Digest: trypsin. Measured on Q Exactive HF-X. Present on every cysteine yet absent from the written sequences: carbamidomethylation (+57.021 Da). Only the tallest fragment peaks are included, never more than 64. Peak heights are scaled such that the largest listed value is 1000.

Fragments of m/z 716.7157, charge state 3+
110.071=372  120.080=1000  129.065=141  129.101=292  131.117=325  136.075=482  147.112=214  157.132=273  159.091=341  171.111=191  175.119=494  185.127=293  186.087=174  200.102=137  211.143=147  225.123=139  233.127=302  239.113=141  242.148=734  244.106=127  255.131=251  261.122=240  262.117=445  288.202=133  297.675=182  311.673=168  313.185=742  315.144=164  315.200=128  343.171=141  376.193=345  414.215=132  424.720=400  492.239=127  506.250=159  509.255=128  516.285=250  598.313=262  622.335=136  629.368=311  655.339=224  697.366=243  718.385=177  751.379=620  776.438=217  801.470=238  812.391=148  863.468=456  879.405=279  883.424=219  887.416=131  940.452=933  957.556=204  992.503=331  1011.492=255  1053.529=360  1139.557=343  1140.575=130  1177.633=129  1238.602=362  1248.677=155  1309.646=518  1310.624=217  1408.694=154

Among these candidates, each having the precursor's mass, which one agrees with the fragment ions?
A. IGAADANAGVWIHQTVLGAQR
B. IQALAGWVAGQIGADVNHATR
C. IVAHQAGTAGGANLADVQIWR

B
Matched ions (b and y): 4 for A, 12 for B and 1 for C.

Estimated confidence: confident
Assignments: y9 at 940.45, b3 at 313.19, b2 at 242.15, y13 at 1309.65, y1 at 175.12, imm(H) at 110.07, y12 at 1238.60, y10 at 1053.53, imm(W) at 159.09, y5 at 598.31, y6 at 697.37, y13^2 at 655.34, y8 at 883.42, internal-AGW at 315.14, b13-NH3 at 1248.68, y14 at 1408.69, y7 at 812.39, internal-GWV at 343.17, b2-NH3 at 225.12